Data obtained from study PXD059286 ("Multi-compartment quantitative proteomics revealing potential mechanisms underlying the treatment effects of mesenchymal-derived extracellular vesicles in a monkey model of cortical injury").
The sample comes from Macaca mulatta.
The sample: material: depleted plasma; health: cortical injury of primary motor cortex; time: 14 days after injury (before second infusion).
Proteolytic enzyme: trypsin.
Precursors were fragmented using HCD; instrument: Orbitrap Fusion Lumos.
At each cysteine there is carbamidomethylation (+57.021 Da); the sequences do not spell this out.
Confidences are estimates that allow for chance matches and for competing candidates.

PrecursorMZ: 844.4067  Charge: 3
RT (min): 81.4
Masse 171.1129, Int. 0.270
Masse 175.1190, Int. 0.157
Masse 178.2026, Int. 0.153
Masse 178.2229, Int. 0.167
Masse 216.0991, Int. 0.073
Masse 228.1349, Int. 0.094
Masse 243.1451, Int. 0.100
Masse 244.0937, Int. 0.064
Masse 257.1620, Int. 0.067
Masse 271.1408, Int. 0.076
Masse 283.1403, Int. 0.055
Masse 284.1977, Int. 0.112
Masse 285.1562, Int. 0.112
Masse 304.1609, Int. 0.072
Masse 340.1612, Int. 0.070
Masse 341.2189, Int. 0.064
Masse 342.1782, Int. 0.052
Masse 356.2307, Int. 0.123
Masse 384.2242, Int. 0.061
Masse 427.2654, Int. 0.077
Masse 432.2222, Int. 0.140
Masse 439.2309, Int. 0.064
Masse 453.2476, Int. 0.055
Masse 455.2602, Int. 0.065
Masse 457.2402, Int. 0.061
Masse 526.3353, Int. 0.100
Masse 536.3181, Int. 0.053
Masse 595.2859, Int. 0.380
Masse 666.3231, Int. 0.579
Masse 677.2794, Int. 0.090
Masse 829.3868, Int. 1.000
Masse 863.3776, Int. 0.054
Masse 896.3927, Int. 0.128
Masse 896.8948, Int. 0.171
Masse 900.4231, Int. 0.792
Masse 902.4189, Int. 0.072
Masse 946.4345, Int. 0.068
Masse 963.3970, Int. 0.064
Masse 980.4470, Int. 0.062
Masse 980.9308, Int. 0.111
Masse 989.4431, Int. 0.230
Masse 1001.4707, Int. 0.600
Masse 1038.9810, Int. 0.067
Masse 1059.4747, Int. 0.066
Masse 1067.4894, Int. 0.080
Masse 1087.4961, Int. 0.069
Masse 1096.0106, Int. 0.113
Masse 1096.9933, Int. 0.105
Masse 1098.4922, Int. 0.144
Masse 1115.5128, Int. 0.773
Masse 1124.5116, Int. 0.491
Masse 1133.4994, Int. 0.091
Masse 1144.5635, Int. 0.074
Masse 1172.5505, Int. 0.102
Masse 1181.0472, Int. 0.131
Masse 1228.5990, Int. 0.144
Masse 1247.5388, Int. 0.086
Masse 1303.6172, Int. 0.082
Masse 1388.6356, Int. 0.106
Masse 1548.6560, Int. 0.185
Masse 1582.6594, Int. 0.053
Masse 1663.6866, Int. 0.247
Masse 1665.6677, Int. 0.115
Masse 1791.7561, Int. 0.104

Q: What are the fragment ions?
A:
* 175.1190 = y1 +R
* 304.1609 = y2 +E
* 432.2222 = y3 +Q
* 595.2859 = y4 +Y
* 666.3231 = y5 +A
* 829.3868 = y6 +Y
* 900.4231 = y7 +A
* 1001.4707 = y8 +T
* 1115.5128 = y9 +N
* 1228.5990 = y10 +L
* 1388.6356 = y11 +C
* 1548.6560 = y12 +C
* 1663.6866 = y13 +D
* 896.3927 = y14^2 +K
* 989.4431 = y16^2 +SV
* 1038.9810 = y17^2 +V
* 1067.4894 = y18^2 +G
* 1096.0106 = y19^2 +G
* 1124.5116 = y20^2 +G
* 1181.0472 = y21^2 +L
* 171.1129 = b2 +GL
* 284.1977 = b3 +L
* 341.2189 = b4 +G
* 455.2602 = b6 +GG
* 1303.6172 = b13
* 1098.4922 = y9-NH3
* 980.4470 = y16-H2O^2
* 980.9308 = y16-NH3^2
* 1087.4961 = y19-NH3^2
* 1172.5505 = y21-NH3^2
* 536.3181 = b7-H2O
* 427.2654 = a6
* 216.0991 = internal NT
* 228.1349 = internal LN
* 271.1408 = internal GGGV
* 285.1562 = internal LGGG
* 896.8948 = y14^2 13C

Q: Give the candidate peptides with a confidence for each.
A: GLLGGGVSVKDCCLNTAYAYQER - 0.99